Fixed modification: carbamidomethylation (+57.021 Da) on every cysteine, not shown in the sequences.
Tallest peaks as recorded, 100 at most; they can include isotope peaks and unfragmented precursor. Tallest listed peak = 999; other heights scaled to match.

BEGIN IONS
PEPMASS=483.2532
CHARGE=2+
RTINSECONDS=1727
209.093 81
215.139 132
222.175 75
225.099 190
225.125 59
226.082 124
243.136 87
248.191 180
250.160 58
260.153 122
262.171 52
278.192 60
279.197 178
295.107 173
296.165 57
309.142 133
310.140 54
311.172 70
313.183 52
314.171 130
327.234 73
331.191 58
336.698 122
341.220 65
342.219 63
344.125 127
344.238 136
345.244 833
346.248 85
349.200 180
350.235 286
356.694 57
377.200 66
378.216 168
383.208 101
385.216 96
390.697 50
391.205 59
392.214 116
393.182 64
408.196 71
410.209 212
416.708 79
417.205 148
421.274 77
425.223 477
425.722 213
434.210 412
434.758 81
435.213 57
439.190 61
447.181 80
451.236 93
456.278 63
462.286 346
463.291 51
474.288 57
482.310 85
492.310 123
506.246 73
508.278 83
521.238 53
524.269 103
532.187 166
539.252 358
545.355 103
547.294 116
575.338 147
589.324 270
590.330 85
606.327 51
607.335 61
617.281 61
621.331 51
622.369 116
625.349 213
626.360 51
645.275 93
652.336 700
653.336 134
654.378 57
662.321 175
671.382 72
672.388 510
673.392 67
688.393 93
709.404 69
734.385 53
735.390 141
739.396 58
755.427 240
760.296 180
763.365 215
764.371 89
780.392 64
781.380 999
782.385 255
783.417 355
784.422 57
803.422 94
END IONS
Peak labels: 296.165 y2; 410.209 y3; 539.252 y4; 652.336 y5; 781.380 y6; 314.171 b3; 393.182 y3-17; 521.238 y4-18; 763.365 y6-18; 653.336 y5 13C; 764.371 y6-18 13C; 782.385 y6 13C
Sequences that fit:
1. ALELENDR(+6): 0.99
PTMs: a heavy SILAC label on R8 | Formula: C33[13C]6H66N12O16 | Calculated monoisotopic mass: 964.4921 Da | Precursor error: -0.3 ppm | Share of listed intensity explained: 22% | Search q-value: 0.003 | Source protein: Lamin-B2 (LMNB2, Q03252) | Measured neutral mass: 964.492 Da | Order not fixed by the main ion series: A1-L2, D7-R8

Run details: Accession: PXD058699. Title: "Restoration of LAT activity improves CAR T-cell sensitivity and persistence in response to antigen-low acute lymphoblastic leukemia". The biological material was derived from Homo sapiens. Experimental condition: strain: Jurkat (CD22BBz CAR clone) co-incubated with NALM6; material: cells; time: 15 min co-incubation; extract: phosphopeptides (TiO2 and Fe-NTA enrichment); fraction: high pH fraction 6. The protease here was trypsin. Instrument: Q Exactive HF-X (fragmentation by HCD).